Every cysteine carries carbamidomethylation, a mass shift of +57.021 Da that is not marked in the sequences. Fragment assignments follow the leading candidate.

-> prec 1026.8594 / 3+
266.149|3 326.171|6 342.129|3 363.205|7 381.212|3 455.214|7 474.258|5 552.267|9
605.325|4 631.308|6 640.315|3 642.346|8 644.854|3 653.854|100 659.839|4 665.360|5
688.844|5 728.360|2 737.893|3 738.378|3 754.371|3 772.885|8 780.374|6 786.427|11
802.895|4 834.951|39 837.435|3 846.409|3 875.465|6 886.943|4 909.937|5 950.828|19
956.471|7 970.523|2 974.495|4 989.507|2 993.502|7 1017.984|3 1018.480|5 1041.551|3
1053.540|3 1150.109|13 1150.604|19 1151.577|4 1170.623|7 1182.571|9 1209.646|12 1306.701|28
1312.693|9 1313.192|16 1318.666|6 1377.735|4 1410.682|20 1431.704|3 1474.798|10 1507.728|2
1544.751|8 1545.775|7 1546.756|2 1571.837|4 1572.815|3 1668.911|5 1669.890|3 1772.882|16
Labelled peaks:
266.15,PPA internal
326.17,b3
342.13,DPE internal
363.21,PPPA internal
455.21,b4
474.26,y4
552.27,b5
605.33,y12(2+)
631.31,PKEFE internal
642.35,y6
644.85,y13-H2O(2+)
653.85,y13(2+)
665.36,b6
728.36,PKEFEP internal
737.89,y15(2+)
754.37,b13(2+)
780.37,b7
786.43,y16(2+)
802.90,b14(2+)
834.95,y17(2+)
886.94,b16(2+)
950.83,y27(3+)
970.52,y9
1041.55,y10
1150.11,y22(2+)
1150.60,y22(2+) isotope
1209.65,y12
1306.70,y13
1312.69,y25(2+)
1313.19,y25(2+) isotope
1377.74,y14
1410.68,b12
1474.80,y15
1507.73,b13
1571.84,y16
1668.91,y17
1772.88,b16
Proposed sequence: LDPEPLDPKEFEPPPAPPAAEAKPAPETK, firm
Calculated monoisotopic mass: 3077.5597 Da
Error: -1.1 ppm
Matched intensity: 77%
Bond coverage: 16 of 28
Protein's organism: Myxococcus xanthus
Measured neutral mass: 3077.556 Da
Further peaks fit a co-eluting peptide: YAGASGDFNPVHVDELYAK [z=2] - y3 381.21, y7 837.44, y8 974.50, y10 1170.62, y13 1546.76

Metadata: Origin (species): Myxococcus xanthus DK 1622. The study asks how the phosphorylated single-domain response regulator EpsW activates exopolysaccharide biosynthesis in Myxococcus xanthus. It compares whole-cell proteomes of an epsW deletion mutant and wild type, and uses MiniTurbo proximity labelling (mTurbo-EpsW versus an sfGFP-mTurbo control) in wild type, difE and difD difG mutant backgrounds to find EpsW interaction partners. Digest: trypsin. Data were collected with HCD fragmentation on Orbitrap Exploris 480.